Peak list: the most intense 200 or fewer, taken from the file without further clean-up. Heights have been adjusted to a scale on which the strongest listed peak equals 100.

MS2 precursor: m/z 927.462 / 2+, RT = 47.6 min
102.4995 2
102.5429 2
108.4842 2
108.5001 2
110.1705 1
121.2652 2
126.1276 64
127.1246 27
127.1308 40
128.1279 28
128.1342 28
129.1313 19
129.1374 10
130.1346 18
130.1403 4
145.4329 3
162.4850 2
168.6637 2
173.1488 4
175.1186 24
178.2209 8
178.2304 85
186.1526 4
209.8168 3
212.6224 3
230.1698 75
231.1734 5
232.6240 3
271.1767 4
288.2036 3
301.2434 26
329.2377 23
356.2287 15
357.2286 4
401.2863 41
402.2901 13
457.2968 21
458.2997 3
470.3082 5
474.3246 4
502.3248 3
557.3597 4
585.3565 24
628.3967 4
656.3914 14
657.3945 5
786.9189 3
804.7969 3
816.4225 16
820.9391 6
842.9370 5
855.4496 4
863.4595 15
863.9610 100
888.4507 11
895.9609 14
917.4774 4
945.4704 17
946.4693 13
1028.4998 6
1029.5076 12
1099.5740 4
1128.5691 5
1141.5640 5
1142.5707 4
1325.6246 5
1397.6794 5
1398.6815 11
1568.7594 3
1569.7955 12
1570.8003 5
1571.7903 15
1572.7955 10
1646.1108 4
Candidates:
1) [+229.1629]-VQQAC[+57.0215]EM[+15.9949]VM[+15.9949]DILR, 99%
Mods: a TMT 6/10/11-plex tag on the N-terminus, carbamidomethylation on C5, oxidation on M7 and oxidation on M9 | Chemical formula: C73[13C]4H133N20[15N]O25S3 | Monoisotopic mass: 1852.9048 Da | Cleavages seen: 9 of 12 | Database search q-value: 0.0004 | From protein: Far upstream element-binding protein 2 (Khsrp, Q99PF5) | Location: 293-305 | Stretches of unproven order: M7-D10
Assigned peaks: 175.1186 y(1), 288.2036 y(2), 401.2863 y(3), 329.2377 b(1), 457.2968 b(2), 585.3565 b(3), 656.3914 b(4), 816.4225 b(5), 945.4704 b(6), 271.1767 y(2)-NH3, 1028.4998 b(7)-CH4SO, 301.2434 a(1), 557.3597 a(3), 628.3967 a(4), 230.1698 tag ion, 126.1276 reporter ion, 127.1246 reporter ion, 127.1308 reporter ion, 128.1279 reporter ion, 128.1342 reporter ion, 129.1313 reporter ion, 129.1374 reporter ion, 130.1346 reporter ion, 130.1403 reporter ion, 231.1734 tag ion isotope, 402.2901 y(3) isotope, 458.2997 b(2) isotope, 657.3945 b(4) isotope, 946.4693 b(6) isotope

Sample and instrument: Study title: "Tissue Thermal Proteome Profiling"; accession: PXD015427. The sample originates from Rattus norvegicus. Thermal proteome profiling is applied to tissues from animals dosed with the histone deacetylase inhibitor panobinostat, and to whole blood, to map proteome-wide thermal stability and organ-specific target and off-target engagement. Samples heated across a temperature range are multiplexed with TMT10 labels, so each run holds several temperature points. Enzymatic digestion was performed using trypsin. Run on Q Exactive, fragmented with HCD.